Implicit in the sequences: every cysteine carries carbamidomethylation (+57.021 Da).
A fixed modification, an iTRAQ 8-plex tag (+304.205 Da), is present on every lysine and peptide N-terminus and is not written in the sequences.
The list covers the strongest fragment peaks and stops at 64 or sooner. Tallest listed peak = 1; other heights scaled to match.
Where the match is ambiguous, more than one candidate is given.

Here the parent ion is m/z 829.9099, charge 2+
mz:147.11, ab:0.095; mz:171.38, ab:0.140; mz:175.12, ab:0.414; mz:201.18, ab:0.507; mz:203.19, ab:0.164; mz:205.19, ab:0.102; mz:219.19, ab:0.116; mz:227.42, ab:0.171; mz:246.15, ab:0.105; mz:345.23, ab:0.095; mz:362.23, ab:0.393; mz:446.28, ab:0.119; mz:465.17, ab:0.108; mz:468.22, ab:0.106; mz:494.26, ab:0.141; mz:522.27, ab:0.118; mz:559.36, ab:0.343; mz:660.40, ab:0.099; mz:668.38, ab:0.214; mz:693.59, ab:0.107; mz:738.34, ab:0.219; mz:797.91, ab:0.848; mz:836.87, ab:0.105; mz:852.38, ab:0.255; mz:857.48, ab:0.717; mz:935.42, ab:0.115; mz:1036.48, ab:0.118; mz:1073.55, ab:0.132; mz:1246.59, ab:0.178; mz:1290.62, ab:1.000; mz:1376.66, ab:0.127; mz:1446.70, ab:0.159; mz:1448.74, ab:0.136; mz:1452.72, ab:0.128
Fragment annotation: 175.12: y1 +R, 246.15: y2 +A, 345.23: y3 +V, 446.28: y4 +T, 559.36: y5 +L, 660.40: y6 +T, 362.23: b1 +G, 522.27: b2 +C, 738.34: b4 +TD, 852.38: b5 +N, 857.48: y8-CH4SO, 935.42: b6-CH4SO, 494.26: a2, 797.91: precursor-CH4SO^2+
Peptide candidates:
1. GCTDNM(+15.99)TLTVAR (confidence 99%)
Mods: oxidation on M6
Calculated mass: 1657.8070 Da
Backbone bonds with an ion: 10 of 11

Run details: Sample species: Capra hircus. The sample: strain: Anhui white goat; material: ovary; itraq mix: prepubertal and pubertal ovaries. Proteolysis: trypsin. The mass spectrometer was Q Exactive HF.